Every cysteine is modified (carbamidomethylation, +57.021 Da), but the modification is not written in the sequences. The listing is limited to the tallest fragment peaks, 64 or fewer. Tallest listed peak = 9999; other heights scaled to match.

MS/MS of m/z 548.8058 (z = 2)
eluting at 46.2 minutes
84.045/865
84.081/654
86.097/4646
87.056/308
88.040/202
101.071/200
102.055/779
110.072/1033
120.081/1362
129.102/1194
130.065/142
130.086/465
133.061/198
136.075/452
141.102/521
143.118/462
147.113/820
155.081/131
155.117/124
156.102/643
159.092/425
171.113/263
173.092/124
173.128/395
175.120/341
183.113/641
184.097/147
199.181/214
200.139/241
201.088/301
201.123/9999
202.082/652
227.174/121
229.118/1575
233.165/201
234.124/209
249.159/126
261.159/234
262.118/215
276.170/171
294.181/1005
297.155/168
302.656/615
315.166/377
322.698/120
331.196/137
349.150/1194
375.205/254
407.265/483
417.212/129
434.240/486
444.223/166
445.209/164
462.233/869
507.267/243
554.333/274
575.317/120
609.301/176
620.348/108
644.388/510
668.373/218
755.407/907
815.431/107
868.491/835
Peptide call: DILSNFLFK [firm]
Modifications: none | Elemental formula: C53H81N11O14 | Calculated monoisotopic mass: 1095.5964 Da | Precursor error: +0.5 ppm | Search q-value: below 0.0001 | Organism: Echinococcus multilocularis | Residues whose order the peaks leave open: D1-I2
Ions assigned: 147.113: y1 +K; 294.181: y2 +F; 407.265: y3 +L; 554.333: y4 +F; 668.373: y5 +N; 755.407: y6 +S; 868.491: y7 +L; 229.118: b2 +DI; 129.102: y1-H2O; 130.086: y1-NH3; 276.170: y2-H2O; 88.040: a1; 201.123: a2; 199.181: internal-IL-CO; 202.082: internal-SN; 227.174: internal-IL; 233.165: internal-FL-CO; 234.124: internal-NF-CO; 261.159: internal-FL; 262.118: internal-NF; 297.155: internal-LSN-H2O; 315.166: internal-LSN; 349.150: internal-SNF; 375.205: internal-NFL; 462.233: internal-LSNF; 84.081: Imm-K-NH3; 86.097: Imm-L/I; 87.056: Imm-N; 120.081: Imm-F

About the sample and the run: organism=Echinococcus multilocularis. Digestion protease: trypsin. Fragmentation technique: HCD.